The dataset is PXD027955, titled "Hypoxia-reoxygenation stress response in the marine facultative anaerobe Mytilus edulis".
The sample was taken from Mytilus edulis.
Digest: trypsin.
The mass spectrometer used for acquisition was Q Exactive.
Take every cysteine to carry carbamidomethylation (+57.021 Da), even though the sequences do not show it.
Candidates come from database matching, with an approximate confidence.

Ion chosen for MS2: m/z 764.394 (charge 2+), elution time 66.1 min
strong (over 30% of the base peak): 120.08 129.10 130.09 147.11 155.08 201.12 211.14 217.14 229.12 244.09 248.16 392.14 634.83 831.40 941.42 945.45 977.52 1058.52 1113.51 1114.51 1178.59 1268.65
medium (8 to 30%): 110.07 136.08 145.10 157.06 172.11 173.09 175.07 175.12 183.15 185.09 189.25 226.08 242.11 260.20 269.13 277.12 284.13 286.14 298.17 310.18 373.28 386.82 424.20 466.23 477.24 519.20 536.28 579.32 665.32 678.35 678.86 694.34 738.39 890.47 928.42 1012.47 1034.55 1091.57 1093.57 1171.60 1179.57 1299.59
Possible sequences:
1. ATSPLLNHDLSMTK (high, 99%)
Modifications: none | Elemental formula: C65H110N18O22S | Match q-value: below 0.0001 | Measured neutral mass: 1526.773 Da | Order not fixed by the main ion series: A1-T2, S11-M12
Annotated peaks: 129.10 = y1-H2O, 147.11 = y1, 634.83 = y11(2+), 945.45 = y8, 248.16 = y2, 155.08 = b2-H2O, 1058.52 = y9, 1268.65 = y11, 831.40 = y7, 130.09 = y1-NH3, 173.09 = b2, 298.17 = int SPL, 242.11 = b3-H2O, 1171.60 = y10, 694.34 = y6, 579.32 = y5, 466.23 = y4, 928.42 = y8-NH3, 145.10 = a2, 678.35 = y12(2+), 286.14 = int TSP, 110.07 = Imm-H